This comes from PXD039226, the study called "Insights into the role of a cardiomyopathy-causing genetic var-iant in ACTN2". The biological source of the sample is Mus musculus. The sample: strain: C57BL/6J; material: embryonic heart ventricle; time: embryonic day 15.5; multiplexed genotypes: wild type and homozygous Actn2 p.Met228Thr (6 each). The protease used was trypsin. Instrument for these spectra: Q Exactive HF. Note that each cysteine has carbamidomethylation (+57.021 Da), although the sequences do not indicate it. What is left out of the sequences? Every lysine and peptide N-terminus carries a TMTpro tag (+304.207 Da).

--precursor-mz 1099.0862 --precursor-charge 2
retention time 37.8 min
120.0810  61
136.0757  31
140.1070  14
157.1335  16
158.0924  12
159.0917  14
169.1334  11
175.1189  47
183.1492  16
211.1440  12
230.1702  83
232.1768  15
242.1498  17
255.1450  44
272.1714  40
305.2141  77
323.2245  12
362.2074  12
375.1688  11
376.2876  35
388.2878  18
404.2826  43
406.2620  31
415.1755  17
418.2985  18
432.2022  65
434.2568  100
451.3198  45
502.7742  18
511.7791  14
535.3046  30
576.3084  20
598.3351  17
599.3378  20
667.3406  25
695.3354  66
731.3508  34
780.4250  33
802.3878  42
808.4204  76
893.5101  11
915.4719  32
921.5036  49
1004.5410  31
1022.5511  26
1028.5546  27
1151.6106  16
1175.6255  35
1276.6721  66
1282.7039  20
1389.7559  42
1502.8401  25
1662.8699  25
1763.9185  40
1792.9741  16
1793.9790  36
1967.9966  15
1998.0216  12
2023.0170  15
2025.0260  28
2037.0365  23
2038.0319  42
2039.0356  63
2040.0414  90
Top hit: ETCLITFLLAGIECPR
Estimated probability: 0.99
Modified residues: only the fixed ones
Monoisotopic mass: 2196.1607 Da
Mass error: -1.3 ppm
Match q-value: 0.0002
Residues the ladder does not order: G11-E13
Labelled peaks: y1 at 175.1189, y2 at 272.1714, y3 at 432.2022, y6 at 731.3508, y7 at 802.3878, y8 at 915.4719, y9 at 1028.5546, y10 at 1175.6255, y11 at 1276.6721, y12 at 1389.7559, y13 at 1502.8401, y14 at 1662.8699, y15 at 1763.9185, b1 at 434.2568, b2 at 535.3046, b3 at 695.3354, b4 at 808.4204, b5 at 921.5036, b6 at 1022.5511, b8 at 1282.7039, y1-NH3 at 158.0924, y2-NH3 at 255.1450, y3-NH3 at 415.1755, b6-H2O at 1004.5410, b7-H2O at 1151.6106, a1 at 406.2620, a3 at 667.3406, a4 at 780.4250, a5 at 893.5101, internal LAG at 242.1498, internal ITF at 362.2074, internal TCL at 375.1688, imm(F) at 120.0810, cleaved tag at 305.2141